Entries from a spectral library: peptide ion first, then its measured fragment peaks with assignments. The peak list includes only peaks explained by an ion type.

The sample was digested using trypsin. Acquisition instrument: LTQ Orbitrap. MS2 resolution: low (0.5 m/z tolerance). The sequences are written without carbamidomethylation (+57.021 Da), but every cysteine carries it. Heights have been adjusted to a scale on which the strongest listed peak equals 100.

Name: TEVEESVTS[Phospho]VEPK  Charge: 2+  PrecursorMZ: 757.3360
244.28,24 [y(2)]
330.20,6 [b(3)]
355.25,45 [y(3)-H2O]
373.15,53 [y(3)]
459.22,8 [b(4)]
472.18,11 [y(4)]
541.29,5 [y(5)-H3PO4]
588.20,13 [b(5)]
639.12,29 [y(5)]
640.23,5 [y(5) 13C]
642.31,34 [y(6)-H3PO4 or y(11)^2]
740.39,59 [y(6)]
748.37,27 [prec-H2O^2]
774.42,18 [b(7)]
828.42,5 [y(8)-H3PO4]
839.28,18 [y(7)]
857.37,6 [b(8)-H2O]
875.37,7 [b(8)]
926.39,70 [y(8)]
1037.46,25 [y(9)-H2O]
1043.31,88 [b(10)-H3PO4]
1044.37,5 [b(10)-H3PO4 13C]
1055.54,16 [y(9)]
1166.48,14 [y(10)-H2O]
1172.44,24 [b(11)-H3PO4]
1184.59,19 [y(10)]
1252.48,10 [b(11)-H2O]
1270.42,100 [b(11)]
1271.42,11 [b(11) 13C]
1283.52,45 [y(11)]
ID confidence: very strong

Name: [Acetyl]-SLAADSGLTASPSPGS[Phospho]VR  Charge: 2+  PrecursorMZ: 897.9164
497.29,15 [y(5)-H3PO4]
587.50,18 [b(6)]
595.43,58 [y(5)]
681.58,31 [y(7)-H3PO4]
682.34,64 [y(6)]
739.26,15 [b(8)-H2O]
757.37,18 [b(8)]
768.27,39 [y(8)-H3PO4 or y(16)-H2O^2]
779.31,100 [y(7)]
839.34,19 [y(9)-H3PO4]
889.05,93 [prec-H2O^2]
911.49,58 [b(10)-H2O]
1016.56,71 [b(11)]
1038.53,21 [y(10)]
1354.61,21 [b(15)]
ID confidence: strong
Alternative assignments: [Acetyl]-SLAADSGLTASPS[Phospho]PGSVR - very weak

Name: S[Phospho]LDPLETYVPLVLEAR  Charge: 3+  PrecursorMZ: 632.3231
281.14,7 [b(2)]
375.30,6 [y(3)]
399.51,49 [y(7)^2]
448.95,18 [y(8)^2]
488.37,11 [y(4)]
570.49,5 [y(5)-NH3]
587.56,8 [y(5)]
750.84,17 [y(13)^2]
776.86,20 [b(14)-H3PO4^2]
797.61,100 [y(7)]
798.78,7 [y(7) 13C]
896.57,13 [y(8)]
999.54,20 [b(8)]
1000.54,13 [b(8) 13C]
1098.47,8 [b(9)]
ID confidence: strong